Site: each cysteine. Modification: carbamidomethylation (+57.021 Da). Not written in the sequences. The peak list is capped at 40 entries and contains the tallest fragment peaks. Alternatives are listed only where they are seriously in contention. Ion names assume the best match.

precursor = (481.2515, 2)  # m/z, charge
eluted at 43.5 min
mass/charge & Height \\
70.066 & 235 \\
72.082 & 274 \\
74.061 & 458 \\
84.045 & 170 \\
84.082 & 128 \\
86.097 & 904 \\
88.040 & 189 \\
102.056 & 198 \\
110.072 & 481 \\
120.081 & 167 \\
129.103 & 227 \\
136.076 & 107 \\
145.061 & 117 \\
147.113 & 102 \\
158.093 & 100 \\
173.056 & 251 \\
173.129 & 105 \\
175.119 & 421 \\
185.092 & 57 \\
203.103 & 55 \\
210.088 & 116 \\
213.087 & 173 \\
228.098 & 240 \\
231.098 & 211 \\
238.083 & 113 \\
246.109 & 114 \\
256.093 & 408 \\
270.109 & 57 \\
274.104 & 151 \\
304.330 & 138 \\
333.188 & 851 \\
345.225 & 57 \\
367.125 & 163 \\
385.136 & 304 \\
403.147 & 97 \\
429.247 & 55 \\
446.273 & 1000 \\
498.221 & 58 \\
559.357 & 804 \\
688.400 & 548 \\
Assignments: 74.061 = Imm-T; 84.045 = Imm-E-18; 86.097 = Imm-L/I; 88.040 = a1; 102.056 = Imm-E; 145.061 = a2; 158.093 = y1-17; 173.056 = b2; 175.119 = y1; 203.103 = int(TE-28); 213.087 = int(TE-18); 231.098 = int(TE); 246.109 = a3; 256.093 = b3-18; 274.104 = b3; 333.188 = y3; 385.136 = b4-18; 403.147 = b4; 429.247 = y4-17; 446.273 = y4; 498.221 = b5-18; 559.357 = y5; 688.400 = y6
Sequence: DGTEILGTR, confident
Mass error: +0.9 ppm; Share of listed intensity explained: 73%; Precursor neutral mass: 960.488 Da

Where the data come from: Peptides were generated by digestion with trypsin. Acquired on Q Exactive.